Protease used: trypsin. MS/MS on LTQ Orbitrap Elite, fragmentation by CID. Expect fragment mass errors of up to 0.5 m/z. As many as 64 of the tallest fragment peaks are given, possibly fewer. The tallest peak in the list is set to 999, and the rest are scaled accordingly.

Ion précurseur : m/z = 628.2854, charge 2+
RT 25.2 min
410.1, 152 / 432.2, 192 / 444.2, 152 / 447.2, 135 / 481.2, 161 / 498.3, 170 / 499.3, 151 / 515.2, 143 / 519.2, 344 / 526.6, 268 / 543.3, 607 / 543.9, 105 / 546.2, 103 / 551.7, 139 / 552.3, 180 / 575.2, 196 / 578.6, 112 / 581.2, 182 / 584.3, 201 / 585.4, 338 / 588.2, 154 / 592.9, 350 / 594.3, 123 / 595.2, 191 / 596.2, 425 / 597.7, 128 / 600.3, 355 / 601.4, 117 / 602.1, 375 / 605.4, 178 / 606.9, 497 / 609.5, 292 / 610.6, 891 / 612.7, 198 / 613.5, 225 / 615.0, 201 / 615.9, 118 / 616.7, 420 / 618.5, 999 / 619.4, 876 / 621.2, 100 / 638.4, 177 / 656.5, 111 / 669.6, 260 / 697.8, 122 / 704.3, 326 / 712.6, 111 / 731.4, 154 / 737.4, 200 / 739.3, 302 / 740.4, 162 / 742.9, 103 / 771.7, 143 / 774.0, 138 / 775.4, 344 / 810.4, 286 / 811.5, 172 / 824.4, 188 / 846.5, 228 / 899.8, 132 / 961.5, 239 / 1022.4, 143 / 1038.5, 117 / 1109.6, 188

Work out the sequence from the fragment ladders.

Precursor m/z 628.2854 at 2+ works out to 1254.556 Da neutral mass.

With water plus a proton (19.018) as the starting point, the y ladder from the C-terminus reads:
y? 432.2: +413.2 = residues not identified by this step
y? 519.2: +87.0 = S
y? 704.3: +185.1 = K(+57.02)
y? 775.4: +71.1 = A
y? 846.5: +71.1 = A
y? 961.5: +115.0 = D
Whole peptide (MH+) minus the last y ion: 294.1 = maybe F + F, or F + M(+15.99), or M + Y, or M(+15.99) + M(+15.99); order not shown

b series, reading in from the N-terminus, initial value a proton (1.007):
b? 410.1: +409.1 = residues not identified by this step
b? 481.2: +71.1 = A
b? 552.3: +71.1 = A
b? 737.4: +185.1 = K(+57.02)
b? 824.4: +87.0 = S
b? 1022.4: +198.0 = maybe P + T, or V + V; order not shown
b? 1109.6: +87.2 = S
MH+ minus water minus the last b ion: 128.0 = K/Q

Result: <294.1>DAAK[+57.0215]S<198.0>S(K/Q), incomplete where a mass is shown.

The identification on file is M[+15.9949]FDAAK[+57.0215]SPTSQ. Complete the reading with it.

294.1 = M[+15.9949]F (calculated 294.104)
198.0 = PT (calculated 198.100)
Its calculated mass is 1254.555 Da, and the precursor gives 1254.556.

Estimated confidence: 90%
Peaks accounted for: 432.2 [y4], 519.2 [y5], 704.3 [y6], 775.4 [y7], 846.5 [y8], 961.5 [y9], 410.1 [b3], 481.2 [b4], 552.3 [b5], 737.4 [b6], 824.4 [b7], 1022.4 [b9], 1109.6 [b10]